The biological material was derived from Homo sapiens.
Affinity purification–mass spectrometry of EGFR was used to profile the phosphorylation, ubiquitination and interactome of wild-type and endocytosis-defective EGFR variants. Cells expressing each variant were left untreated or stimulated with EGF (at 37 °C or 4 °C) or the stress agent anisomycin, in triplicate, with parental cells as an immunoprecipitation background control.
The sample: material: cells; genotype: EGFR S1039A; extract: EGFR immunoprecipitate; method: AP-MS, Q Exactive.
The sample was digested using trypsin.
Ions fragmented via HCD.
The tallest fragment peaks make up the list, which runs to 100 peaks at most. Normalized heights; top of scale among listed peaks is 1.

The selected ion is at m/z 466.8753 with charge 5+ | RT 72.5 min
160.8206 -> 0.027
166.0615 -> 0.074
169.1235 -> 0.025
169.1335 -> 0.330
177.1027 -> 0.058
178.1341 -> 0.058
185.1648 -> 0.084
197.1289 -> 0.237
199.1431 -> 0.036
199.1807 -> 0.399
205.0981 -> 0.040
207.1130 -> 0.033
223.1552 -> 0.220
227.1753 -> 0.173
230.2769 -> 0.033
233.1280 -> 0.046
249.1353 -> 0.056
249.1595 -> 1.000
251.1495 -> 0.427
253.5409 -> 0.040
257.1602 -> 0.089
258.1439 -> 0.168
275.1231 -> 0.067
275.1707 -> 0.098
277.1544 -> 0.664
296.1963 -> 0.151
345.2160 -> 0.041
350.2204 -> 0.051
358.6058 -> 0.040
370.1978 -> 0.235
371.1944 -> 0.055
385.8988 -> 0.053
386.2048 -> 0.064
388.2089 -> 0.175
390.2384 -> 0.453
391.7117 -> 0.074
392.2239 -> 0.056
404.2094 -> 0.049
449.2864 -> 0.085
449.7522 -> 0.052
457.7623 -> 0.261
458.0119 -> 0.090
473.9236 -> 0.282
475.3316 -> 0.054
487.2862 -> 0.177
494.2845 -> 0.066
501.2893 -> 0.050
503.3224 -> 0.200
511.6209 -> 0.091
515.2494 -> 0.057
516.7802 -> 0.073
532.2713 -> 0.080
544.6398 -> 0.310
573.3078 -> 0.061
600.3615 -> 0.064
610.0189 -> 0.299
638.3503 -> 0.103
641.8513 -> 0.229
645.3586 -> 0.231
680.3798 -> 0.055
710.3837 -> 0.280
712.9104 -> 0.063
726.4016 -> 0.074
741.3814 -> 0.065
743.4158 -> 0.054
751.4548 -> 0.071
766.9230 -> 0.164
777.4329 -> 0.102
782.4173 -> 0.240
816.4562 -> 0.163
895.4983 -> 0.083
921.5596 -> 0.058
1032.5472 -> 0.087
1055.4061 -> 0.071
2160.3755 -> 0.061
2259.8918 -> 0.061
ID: YILLPVVLHHLHIHLQEQK, 99%
Calculated monoisotopic mass: 2329.3423 Da | Source protein: Dedicator of cytokinesis protein 4 (DOCK4, Q8N1I0) | Species: Homo sapiens | Precursor neutral mass: 2329.340 Da | Residues whose order the peaks leave open: Y1-I2, P5-V6, H10-L11, Q18-K19
Peak annotations:
- 169.1335: internal-PV-28
- 197.1289: internal-PV
- 199.1431: internal-VV
- 199.1807: internal-IL-28
- 223.1552: internal-LH-28
- 227.1753: internal-IL
- 249.1595: a2
- 251.1495: internal-LH
- 257.1602: y2-18
- 258.1439: y2-17
- 275.1231: internal-HH
- 275.1707: y2
- 277.1544: b2
- 296.1963: internal-PVV
- 350.2204: internal-VLH
- 371.1944: internal-LQE
- 386.2048: y3-18
- 388.2089: internal-LHH
- 390.2384: b3
- 391.7117: y6^2
- 404.2094: y3
- 449.2864: internal-VVLH
- 473.9236: y11^3
- 501.2893: internal-LHHL
- 503.3224: b4
- 511.6209: y12^3
- 515.2494: y4-17
- 516.7802: y8^2
- 532.2713: y4
- 544.6398: y13^3
- 600.3615: b15^3
- 610.0189: y15^3
- 641.8513: y10^2
- 645.3586: y5
- 710.3837: y11^2
- 766.9230: y12^2
- 782.4173: y6
- 816.4562: y13^2
- 895.4983: y7
- 1032.5472: y8